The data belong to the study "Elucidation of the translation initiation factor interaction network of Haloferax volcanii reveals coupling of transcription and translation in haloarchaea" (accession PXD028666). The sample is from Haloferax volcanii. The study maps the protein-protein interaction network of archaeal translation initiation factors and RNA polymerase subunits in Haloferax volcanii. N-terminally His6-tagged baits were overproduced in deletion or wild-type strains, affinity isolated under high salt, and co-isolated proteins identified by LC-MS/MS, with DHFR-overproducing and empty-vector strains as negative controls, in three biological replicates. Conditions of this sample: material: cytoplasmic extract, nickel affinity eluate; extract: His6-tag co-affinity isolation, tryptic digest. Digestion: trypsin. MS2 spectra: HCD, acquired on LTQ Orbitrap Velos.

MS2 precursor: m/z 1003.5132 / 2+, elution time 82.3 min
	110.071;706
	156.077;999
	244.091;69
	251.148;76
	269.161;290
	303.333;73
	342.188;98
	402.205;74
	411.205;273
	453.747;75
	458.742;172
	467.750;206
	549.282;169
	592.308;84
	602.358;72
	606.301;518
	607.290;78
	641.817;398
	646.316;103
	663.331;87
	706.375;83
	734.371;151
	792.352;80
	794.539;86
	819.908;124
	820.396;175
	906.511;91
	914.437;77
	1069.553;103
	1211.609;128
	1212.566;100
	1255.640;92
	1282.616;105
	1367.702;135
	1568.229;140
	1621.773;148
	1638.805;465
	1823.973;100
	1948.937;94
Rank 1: RANPSHASLYNALQDVLH
Estimated probability: 99%
PTMs: none | Molecular formula: C87H136N28O27 | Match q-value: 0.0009 | Termini: one end was not made by the enzyme | Order not fixed by the main ion series: R1-N3, P4-H6, S8-L9, L13-D15
Fragment ions:
y1	156.08
y2	269.16
b3	342.19
b6	663.33
b7	734.37
b9^2	467.75
b10^2	549.28
b11	1211.61
b11^2	606.30
b12	1282.62
b12^2	641.82
b15	1638.81
b15^2	819.91
y6-H2O	706.38
y11-NH3	1255.64
b6-NH3	646.32
b9-H2O^2	458.74
b15-NH3	1621.77
internal-QD	244.09
imm(H)	110.07